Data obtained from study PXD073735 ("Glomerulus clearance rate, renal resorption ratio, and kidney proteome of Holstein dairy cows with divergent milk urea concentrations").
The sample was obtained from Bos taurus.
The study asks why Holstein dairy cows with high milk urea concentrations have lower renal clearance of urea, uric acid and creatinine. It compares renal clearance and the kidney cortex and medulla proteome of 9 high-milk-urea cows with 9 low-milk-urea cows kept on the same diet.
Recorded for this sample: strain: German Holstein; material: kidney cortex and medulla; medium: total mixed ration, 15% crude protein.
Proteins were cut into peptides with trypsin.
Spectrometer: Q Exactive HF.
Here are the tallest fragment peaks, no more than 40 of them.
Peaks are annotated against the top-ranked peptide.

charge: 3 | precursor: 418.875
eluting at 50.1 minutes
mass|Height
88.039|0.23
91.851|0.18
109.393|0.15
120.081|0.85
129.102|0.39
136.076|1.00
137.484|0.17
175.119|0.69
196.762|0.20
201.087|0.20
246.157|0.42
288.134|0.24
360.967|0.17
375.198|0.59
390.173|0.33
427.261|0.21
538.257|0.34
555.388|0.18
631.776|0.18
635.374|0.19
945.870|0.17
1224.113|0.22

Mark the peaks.
136.08: immonium Y
120.08: immonium F
175.12: y1
375.20: y3
246.16: y2
538.26: y4
390.17: b3
88.04: immonium D
201.09: internal EA

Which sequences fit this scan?
1. NFQVDIYEAR - confident, 99%

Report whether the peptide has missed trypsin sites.
None.

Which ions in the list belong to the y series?
y1, y2, y3 and y4.

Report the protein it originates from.
Kynurenine 3-monooxygenase (KMO, A0A3Q1M294), residues 31 to 40.

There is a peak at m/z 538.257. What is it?
Ion: y4. m/z: 538.257. Corresponds to the last 4 residues (YEAR), charge 1+.